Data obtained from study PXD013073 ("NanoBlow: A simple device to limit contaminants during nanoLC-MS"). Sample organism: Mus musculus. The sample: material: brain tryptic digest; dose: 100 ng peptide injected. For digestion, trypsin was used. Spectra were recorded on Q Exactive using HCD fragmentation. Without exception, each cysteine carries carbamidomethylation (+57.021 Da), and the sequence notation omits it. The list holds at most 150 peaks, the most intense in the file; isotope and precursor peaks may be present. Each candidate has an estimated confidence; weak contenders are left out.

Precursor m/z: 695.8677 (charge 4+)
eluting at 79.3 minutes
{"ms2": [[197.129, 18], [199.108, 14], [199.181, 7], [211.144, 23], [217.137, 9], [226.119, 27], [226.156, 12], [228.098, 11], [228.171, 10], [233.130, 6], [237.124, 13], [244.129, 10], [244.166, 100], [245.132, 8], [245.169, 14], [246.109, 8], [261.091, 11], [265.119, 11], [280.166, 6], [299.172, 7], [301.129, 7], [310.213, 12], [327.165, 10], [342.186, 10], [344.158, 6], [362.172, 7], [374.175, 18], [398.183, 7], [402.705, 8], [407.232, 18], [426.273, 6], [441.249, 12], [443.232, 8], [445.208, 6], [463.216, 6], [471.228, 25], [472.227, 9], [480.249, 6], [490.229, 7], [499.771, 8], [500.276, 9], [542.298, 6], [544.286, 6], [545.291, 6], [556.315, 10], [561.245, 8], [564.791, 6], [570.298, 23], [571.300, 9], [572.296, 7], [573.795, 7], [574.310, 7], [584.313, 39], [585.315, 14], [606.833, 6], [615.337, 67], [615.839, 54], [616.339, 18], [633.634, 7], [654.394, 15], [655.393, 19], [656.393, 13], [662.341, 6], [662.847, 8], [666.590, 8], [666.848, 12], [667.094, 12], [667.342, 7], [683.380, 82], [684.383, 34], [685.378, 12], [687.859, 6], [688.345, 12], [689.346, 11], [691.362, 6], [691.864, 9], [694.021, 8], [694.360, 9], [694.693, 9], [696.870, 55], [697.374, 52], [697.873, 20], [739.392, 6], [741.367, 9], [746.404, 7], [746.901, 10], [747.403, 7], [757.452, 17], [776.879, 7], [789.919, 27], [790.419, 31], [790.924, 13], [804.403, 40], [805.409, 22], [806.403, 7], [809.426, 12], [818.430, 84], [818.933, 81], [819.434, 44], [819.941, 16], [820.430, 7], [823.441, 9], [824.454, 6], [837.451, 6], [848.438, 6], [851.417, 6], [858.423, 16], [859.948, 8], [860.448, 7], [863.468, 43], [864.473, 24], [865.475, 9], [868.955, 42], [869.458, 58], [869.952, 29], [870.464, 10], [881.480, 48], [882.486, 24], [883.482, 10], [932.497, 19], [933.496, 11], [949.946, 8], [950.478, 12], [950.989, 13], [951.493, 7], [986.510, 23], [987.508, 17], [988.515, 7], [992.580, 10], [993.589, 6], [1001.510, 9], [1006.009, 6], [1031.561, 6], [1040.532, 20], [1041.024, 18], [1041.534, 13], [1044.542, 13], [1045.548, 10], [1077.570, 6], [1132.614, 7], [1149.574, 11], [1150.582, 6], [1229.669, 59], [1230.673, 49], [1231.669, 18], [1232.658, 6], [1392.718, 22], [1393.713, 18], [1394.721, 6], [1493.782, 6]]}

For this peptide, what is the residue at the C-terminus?
Lysine [K].

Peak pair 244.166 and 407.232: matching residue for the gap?
Peak-to-peak difference 163.066; matches tyrosine (Y), residue mass 163.063.

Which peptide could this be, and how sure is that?
* VPLMELPTYTGSVYPTVKPYHYPK, 0.98

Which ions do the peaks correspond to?
244.166 [y2] | 407.232 [y3] | 544.286 [y4] | 804.403 [y6] | 402.705 [y6 2+] | 932.497 [y7] | 1031.561 [y8] | 1132.614 [y9] | 1229.669 [y10] | 615.337 [y10 2+] | 1392.718 [y11] | 746.404 [y12 2+] | 789.919 [y13 2+] | 818.430 [y14 2+] | 868.955 [y15 2+] | 950.478 [y16 2+] | 197.129 [b2] | 310.213 [b3] | 441.249 [b4] | 570.298 [b5] | 683.380 [b6] | 881.480 [b8] | 1044.542 [b9] | 226.156 [y2-H2O] | 687.859 [y11-H2O 2+] | 809.426 [y14-H2O 2+] | 859.948 [y15-H2O 2+] | 1040.532 [y18-H2O 2+] | 863.468 [b8-H2O] | 542.298 [a5] | 691.362 [p-H2O 4+] | 199.108 [internal PT] | 211.144 [internal PL] | 217.137 [internal LM-CO] | 226.119 [internal GSV-H2O] | 228.098 [internal TGS-H2O] | 228.171 [internal VK] | 237.124 [internal TY-CO] | 244.129 [internal GSV] | 245.132 [internal LM] | 246.109 [internal TGS] | 261.091 [internal ME] | 265.119 [internal TY] | 301.129 [internal YH] | 342.186 [internal PLM] | 344.158 [internal PTY-H2O] | 362.172 [internal PTY] | 374.175 [internal LME] | 398.183 [internal PYH] | 426.273 [internal PTVK] | 463.216 [internal PTYT] | 471.228 [internal PLME] | 561.245 [internal PYHY] | 584.313 [internal PLMEL] | 245.169 [y2 M+1] | 472.227 [internal PLME M+1] | 571.300 [b5 M+1] | 585.315 [internal PLMEL M+1] | 615.839 [y10 2+ M+1] | 616.339 [y10 2+ M+2] | 684.383 [b6 M+1] | 746.901 [y12 2+ M+1] | 747.403 [y12 2+ M+2] | 790.419 [y13 2+ M+1] | 790.924 [y13 2+ M+2] | 805.409 [y6 M+1] | 818.933 [y14 2+ M+1] | 819.434 [y14 2+ M+2] | 819.941 [y14 2+ M+3] | 860.448 [y15-H2O 2+ M+1] | 864.473 [b8-H2O M+1] | 865.475 [b8-H2O M+2] | 869.458 [y15 2+ M+1] | 869.952 [y15 2+ M+2] | 882.486 [b8 M+1] | 883.482 [b8 M+2] | 933.496 [y7 M+1] | 1041.024 [y18-H2O 2+ M+1] | 1041.534 [y18-H2O 2+ M+2] | 1045.548 [b9 M+1] | 1230.673 [y10 M+1] | 1231.669 [y10 M+2] | 1393.713 [y11 M+1] | 1394.721 [y11 M+2]

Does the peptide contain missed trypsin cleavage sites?
Zero missed sites.

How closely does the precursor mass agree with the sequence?
The calculated m/z equals 695.8647; accordingly, the error equals +4.4 ppm.

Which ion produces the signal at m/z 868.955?
mz=868.955; ion=y15 2+; description=the last 15 residues (TGSVYPTVKPYHYPK), charge 2+

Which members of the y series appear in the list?
y2, y3, y4, y6, y7, y8, y9, y10, y11, y12, y13, y14, y15 and y16.